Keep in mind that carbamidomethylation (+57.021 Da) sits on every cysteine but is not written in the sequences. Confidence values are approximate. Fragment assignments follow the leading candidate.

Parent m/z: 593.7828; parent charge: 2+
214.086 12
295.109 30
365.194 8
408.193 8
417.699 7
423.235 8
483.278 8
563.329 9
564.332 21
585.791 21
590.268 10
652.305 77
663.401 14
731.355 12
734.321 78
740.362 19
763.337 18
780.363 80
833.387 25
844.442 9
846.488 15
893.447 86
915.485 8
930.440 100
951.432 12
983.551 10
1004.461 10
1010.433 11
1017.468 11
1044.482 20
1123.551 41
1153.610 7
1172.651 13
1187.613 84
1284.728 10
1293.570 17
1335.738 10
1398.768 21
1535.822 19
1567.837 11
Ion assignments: 590.268 y4, 734.321 y6, 833.387 y7, 930.440 y8, 1044.482 y9, 408.193 y7-H2O^2+
Leading candidate: AANPVSGHYDR [0.99]
Modified residues: none
Monoisotopic mass: 1185.5527 Da
Precursor error: -1.4 ppm
Explained intensity: 24%
Bond coverage: 5 of 10
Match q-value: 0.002
Taxon: Mus musculus
Neutral mass: 1185.551 Da
Cleavage: one end was not made by the enzyme
Order taken from the database: S6-G7, H8-R11

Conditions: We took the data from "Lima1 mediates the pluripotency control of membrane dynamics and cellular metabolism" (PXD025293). Sample from Mus musculus. Conditions of this sample: treatment: proximity-dependent biotinylation of Lima1 interactors; extract: anti-biotin antibody enrichment of biotinylated peptides. Digest: trypsin. Spectra were acquired on timsTOF Pro. Where isotope peaks gave a fragment's charge, it was converted to its singly charged m/z.